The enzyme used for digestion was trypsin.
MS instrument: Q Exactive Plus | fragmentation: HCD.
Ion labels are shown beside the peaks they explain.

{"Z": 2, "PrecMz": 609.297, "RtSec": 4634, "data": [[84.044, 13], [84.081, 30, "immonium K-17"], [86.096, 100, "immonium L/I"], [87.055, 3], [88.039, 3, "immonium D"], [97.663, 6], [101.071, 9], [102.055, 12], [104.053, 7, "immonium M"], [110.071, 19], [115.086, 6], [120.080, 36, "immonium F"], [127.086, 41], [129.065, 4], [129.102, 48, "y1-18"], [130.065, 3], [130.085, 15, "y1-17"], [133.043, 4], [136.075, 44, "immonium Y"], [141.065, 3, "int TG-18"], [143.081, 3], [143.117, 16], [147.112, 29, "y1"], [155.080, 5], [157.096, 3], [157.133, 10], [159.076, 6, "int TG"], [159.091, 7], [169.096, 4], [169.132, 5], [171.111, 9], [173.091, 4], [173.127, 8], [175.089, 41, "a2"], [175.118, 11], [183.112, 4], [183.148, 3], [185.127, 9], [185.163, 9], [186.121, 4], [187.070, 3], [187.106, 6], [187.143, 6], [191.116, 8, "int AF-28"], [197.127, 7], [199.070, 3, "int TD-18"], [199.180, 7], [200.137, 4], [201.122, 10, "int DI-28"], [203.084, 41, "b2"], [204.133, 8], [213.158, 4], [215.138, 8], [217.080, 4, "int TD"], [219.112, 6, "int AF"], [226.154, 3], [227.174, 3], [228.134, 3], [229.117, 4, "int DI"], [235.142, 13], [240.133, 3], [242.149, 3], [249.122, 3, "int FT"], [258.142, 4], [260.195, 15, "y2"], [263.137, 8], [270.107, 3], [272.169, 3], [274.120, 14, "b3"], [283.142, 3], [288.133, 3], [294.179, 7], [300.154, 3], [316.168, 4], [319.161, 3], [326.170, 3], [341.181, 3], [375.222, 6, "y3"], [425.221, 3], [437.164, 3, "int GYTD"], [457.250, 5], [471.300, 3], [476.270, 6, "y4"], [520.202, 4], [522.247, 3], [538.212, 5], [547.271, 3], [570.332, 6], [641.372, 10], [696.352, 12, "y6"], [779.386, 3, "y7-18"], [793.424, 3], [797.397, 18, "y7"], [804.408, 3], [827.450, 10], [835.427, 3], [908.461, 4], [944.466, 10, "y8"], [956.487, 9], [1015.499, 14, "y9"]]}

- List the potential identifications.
  AMAFTGYTDIK
Probability: 99%